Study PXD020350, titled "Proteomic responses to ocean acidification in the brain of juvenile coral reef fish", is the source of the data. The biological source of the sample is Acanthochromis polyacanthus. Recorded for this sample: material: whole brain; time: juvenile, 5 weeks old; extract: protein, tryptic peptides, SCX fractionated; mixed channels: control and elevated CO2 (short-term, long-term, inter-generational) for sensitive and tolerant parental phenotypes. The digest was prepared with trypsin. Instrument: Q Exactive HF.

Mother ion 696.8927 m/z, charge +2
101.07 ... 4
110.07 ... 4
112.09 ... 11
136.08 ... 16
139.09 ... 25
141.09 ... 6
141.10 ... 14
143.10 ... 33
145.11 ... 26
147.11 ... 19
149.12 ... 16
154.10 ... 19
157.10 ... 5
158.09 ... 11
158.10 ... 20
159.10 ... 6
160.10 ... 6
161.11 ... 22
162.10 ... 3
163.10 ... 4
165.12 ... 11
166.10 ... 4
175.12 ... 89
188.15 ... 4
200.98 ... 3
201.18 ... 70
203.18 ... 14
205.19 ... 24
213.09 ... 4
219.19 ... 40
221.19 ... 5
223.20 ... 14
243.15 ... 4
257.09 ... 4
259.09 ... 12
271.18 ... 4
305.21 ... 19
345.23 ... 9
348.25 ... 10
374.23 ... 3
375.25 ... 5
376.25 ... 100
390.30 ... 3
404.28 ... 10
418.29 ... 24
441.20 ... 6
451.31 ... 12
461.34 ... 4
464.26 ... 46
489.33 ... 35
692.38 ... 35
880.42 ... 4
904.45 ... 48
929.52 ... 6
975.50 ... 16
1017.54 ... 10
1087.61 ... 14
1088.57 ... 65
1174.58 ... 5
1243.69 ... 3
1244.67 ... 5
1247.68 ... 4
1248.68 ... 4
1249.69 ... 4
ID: [+304.2054]-AIPDLDFAAR
Confidence: 0.98
Modifications: an iTRAQ 8-plex tag on the N-terminus
Precursor mass error: -0.5 ppm
Explained intensity: 38%
Bond coverage: 5 of 9
Precursor neutral mass: 1391.771 Da
Order taken from the database: P3-D4, L5-D6, F7-A9
Fragment ions:
- 112.09: Imm-R-NH3
- 158.09: y1-NH3
- 175.12: y1
- 348.25: a1
- 376.25: b1
- 441.20: internal PDLD
- 461.34: a2
- 464.26: y4
- 489.33: b2
- 692.38: y6
- 904.45: y8
- 929.52: b6
- 1017.54: y9